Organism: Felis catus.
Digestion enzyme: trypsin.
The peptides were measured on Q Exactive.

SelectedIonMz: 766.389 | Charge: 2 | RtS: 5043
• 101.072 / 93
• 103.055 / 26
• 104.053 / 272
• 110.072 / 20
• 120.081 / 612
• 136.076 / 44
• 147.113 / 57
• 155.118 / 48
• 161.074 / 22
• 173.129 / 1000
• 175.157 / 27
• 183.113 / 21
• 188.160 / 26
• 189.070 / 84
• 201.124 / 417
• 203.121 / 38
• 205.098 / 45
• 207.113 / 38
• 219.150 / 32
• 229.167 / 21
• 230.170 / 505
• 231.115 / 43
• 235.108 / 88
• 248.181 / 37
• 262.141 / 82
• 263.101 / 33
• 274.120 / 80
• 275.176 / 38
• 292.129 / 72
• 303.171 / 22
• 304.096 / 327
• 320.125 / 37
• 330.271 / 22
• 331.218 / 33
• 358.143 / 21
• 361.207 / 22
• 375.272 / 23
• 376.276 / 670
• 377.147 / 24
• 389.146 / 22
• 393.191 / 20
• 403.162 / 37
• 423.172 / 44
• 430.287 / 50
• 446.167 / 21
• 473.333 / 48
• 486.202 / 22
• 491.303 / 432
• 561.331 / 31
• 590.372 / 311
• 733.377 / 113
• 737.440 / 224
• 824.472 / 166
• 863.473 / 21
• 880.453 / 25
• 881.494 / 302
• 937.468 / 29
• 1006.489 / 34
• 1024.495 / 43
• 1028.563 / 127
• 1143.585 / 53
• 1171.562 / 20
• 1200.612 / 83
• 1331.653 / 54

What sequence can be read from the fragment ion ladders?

With a charge of 2+, the precursor at m/z 766.389 amounts to 1530.763 Da as a neutral molecule.

Series: y; read from: C-terminus; start: water plus a proton (19.018):
y1 376.276: +357.258 = K(+229.16)
y2 491.303: +115.027 = D
y3 590.372: +99.069 = V
y4 737.440: +147.068 = F
y5 824.472: +87.032 = S
y6 881.494: +57.022 = G
y7 1028.563: +147.069 = F
y8 1143.585: +115.022 = D
y9 1200.612: +57.027 = G
y10 1331.653: +131.041 = M
Last y -> MH+ (whole peptide): 200.12 = a mass that would fit L/I + S, or T + V

That gives [gap 200.12]MGDFGSFVDK[TMT6plex]; these steps do not settle the rest.

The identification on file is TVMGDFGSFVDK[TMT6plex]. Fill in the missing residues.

TV accounts for the 200.12 gap (calc. 200.116).
Total: 1530.759 Da calculated, 1530.763 Da from the precursor.

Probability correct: 0.99
Peak labels: 104.053 (imm(M)), 120.081 (imm(F)), 161.074 (internal MG-CO), 173.129 (a2), 183.113 (b2-H2O), 189.070 (internal MG), 201.124 (b2), 203.121 (internal VM-CO), 205.098 (internal FG), 207.113 (internal SF-CO), 230.170 (cleaved tag), 231.115 (internal VM), 235.108 (internal SF), 263.101 (internal DF), 274.120 (internal FGS-H2O), 292.129 (internal FGS), 304.096 (internal MGD), 320.125 (internal GDF), 376.276 (y1), 377.147 (internal GDFG), 403.162 (internal VMGD), 486.202 (b5-H2O), 491.303 (y2), 590.372 (y3), 737.440 (y4), 824.472 (y5), 881.494 (y6), 1028.563 (y7), 1143.585 (y8), 1200.612 (y9), 1331.653 (y10)